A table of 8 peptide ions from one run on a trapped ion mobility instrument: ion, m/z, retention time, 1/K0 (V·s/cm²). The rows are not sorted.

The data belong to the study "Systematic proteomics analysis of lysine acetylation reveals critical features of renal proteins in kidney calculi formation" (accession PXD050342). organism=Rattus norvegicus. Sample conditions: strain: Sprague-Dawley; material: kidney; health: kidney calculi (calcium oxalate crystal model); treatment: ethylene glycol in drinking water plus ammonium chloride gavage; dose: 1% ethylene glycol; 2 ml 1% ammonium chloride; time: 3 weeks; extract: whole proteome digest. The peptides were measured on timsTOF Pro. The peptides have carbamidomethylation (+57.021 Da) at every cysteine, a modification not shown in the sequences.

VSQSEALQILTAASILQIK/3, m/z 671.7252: 82.2 min, 1/K0 0.981
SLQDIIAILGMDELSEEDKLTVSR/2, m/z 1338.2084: 83.7 min, 1/K0 1.362
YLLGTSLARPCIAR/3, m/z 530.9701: 49.1 min, 1/K0 0.898
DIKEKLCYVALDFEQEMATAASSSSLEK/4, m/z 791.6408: 80.3 min, 1/K0 1.002
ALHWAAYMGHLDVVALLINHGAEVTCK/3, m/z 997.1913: 79.4 min, 1/K0 1.274
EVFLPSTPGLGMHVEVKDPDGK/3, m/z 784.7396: 59.6 min, 1/K0 0.968
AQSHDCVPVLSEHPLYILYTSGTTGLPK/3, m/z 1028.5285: 75.2 min, 1/K0 1.135
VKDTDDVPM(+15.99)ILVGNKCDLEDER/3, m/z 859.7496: 44.8 min, 1/K0 1.064